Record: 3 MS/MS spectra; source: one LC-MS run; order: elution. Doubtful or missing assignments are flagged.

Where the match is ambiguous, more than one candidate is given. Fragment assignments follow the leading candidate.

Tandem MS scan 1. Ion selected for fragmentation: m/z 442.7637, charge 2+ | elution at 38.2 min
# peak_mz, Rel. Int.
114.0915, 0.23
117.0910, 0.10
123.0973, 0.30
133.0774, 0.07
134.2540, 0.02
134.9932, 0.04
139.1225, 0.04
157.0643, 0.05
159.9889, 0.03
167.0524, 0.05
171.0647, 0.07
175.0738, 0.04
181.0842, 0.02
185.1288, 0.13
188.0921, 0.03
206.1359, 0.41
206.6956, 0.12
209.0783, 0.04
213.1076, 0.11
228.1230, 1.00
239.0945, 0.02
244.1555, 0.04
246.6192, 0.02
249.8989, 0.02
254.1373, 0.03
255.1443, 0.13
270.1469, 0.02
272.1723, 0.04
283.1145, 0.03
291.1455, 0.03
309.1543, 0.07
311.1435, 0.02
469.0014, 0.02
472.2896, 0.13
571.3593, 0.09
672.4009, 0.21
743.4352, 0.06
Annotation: -
Peptide: no reliable match
Neutral mass: 883.513 Da

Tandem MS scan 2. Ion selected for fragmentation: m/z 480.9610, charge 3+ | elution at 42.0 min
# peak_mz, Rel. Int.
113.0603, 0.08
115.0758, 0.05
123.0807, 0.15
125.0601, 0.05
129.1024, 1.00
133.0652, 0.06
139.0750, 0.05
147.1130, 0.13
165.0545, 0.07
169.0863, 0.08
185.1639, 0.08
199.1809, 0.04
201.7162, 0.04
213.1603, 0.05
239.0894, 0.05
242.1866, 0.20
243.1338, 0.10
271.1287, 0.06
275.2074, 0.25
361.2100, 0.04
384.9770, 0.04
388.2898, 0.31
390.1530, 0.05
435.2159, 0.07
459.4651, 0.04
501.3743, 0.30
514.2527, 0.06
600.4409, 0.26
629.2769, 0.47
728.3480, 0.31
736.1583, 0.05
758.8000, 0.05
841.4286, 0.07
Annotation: -
Peptide: not identified
Neutral mass: 1439.861 Da

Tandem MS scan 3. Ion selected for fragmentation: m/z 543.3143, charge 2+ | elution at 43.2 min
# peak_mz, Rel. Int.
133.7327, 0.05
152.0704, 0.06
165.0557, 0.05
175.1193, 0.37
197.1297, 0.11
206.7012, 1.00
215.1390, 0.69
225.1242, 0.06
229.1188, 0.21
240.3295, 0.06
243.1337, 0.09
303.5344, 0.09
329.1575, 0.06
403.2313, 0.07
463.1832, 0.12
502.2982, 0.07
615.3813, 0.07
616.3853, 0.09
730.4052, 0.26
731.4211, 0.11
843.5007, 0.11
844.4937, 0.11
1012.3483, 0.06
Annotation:
| m/z | ion |
|---|---|
| 215.1390 | a2 |
| 175.1193 | y1 |
| 730.4052 | y6 |
| 843.5007 | y7 |
| 243.1337 | b2 |
| 225.1242 | b2-H2O |
Peptide: EILLLEEAR [low, 60%]
Neutral mass: 1084.614 Da

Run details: Sample: Pyrococcus furiosus. Sample conditions: strain: HisOnly; material: His-tag affinity eluate from cell lysate; genotype: plasmid expressing 6xHis-tag only; treatment: pulldown bait: His-tag only (control); time: 12 hours growth; medium: half-strength SME with yeast extract, peptone, pyruvate; setting: 95 °C, anaerobic. Protein digestion was performed with trypsin. Tandem mass spectra were obtained on Q Exactive HF.